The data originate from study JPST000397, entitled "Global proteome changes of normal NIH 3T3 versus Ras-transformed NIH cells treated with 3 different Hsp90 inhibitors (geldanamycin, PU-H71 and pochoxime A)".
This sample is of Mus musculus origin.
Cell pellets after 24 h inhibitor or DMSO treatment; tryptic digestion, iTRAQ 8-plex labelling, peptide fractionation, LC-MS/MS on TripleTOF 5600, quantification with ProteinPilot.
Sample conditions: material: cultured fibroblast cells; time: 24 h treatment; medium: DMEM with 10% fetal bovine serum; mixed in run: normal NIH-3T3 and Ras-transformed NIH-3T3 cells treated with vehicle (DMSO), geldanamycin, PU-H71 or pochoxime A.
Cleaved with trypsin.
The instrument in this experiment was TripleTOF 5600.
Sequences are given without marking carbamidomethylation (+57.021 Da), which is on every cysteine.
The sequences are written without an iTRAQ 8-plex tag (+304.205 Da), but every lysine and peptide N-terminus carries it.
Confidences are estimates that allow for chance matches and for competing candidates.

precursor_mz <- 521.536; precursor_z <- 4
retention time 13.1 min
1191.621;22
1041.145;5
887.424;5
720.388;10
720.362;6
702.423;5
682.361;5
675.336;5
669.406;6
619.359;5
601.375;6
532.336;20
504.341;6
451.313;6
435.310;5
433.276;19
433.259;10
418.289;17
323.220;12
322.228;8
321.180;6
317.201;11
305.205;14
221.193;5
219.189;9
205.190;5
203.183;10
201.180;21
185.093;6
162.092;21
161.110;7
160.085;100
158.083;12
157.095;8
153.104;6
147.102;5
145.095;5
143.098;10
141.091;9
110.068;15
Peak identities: y1 (451.31), y7 (1191.62), y9²⁺ (682.36), b1 (418.29), b2 (532.34), b3 (619.36), a2 (504.34)
First choice: INSTATPDQDREK (fairly high, 90%)
Modifications: only the fixed ones
Monoisotopic mass: 2082.1167 Da
Share of listed intensity explained: 18%
Protein: STE20-like serine/threonine-protein kinase (Slk, O54988)
Observed mass: 2082.115 Da
Stretches of unproven order: A5-T6, P7-E12